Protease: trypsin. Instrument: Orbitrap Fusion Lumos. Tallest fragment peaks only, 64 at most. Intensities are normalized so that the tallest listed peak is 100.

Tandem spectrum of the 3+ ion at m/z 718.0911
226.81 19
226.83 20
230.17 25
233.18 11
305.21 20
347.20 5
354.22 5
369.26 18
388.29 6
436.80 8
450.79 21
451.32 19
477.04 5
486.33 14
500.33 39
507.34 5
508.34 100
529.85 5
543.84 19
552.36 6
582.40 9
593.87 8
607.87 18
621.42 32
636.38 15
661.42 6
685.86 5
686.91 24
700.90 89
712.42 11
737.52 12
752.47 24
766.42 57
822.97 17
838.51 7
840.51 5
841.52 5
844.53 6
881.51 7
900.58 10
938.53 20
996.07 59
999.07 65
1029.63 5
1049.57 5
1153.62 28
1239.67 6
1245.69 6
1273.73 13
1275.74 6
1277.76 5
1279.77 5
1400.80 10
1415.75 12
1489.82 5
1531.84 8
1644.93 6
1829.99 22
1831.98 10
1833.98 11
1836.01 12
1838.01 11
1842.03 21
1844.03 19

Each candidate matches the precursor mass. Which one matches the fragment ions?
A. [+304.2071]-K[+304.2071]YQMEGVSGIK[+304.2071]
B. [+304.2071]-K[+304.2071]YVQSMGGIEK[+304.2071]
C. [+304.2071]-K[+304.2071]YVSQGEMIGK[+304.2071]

Answer: C
Matches among the b and y ions: 9 for A, 10 for B and 22 for C.

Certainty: confident
Explained peaks: y2 at 508.34, b7²⁺ at 700.90, b8²⁺ at 766.42, b3²⁺ at 500.33, y3 at 621.42, y8 at 1153.62, y4 at 752.47, b2²⁺ at 450.79, y6 at 938.53, tag ion at 305.21, y1 at 451.32, b4²⁺ at 543.84, b1²⁺ at 369.26, b5²⁺ at 607.87, b9²⁺ at 822.97, b6²⁺ at 636.38, b1 at 737.52, y10 at 1415.75, precursor-NH3³⁺ at 712.42, b2 at 900.58, b7 at 1400.80, b8 at 1531.84, y5 at 881.51, b9 at 1644.93, y7-NH3 at 1049.57